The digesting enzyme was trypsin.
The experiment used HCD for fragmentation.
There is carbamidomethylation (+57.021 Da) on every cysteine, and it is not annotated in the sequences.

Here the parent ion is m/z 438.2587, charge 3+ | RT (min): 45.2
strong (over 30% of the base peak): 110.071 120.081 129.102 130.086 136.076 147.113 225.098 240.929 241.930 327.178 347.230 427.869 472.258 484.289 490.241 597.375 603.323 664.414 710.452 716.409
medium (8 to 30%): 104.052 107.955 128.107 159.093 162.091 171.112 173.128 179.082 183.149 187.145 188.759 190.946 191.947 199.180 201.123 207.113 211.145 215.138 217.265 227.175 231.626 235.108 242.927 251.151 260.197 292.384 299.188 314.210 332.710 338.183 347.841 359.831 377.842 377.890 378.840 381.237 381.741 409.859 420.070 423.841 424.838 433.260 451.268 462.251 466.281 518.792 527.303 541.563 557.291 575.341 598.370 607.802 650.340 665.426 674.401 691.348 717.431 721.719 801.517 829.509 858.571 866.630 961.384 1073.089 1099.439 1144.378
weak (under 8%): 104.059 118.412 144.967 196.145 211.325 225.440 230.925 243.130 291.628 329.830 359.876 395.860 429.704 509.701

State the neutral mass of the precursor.
Using (m/z − 1.00728) × 3, the mass is 1311.754 Da.

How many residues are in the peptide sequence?
The peptide is 10 residues long.

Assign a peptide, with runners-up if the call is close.
[Acetyl]-RQYLLLHSLK - 0.90

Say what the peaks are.
y1 (147.113), y2 (260.197), y3 (347.230), y4 (484.289), y5 (597.375), y5++ (299.188), y6 (710.452), b2 (327.178), b3 (490.241), b4 (603.323), b5 (716.409), b8++ (527.303), y1-H2O (129.102), y1-NH3 (130.086), y4-H2O (466.281), a3 (462.251), internal LHS (338.183), internal LLHS (451.268), Imm-H (110.071), Imm-Y (136.076)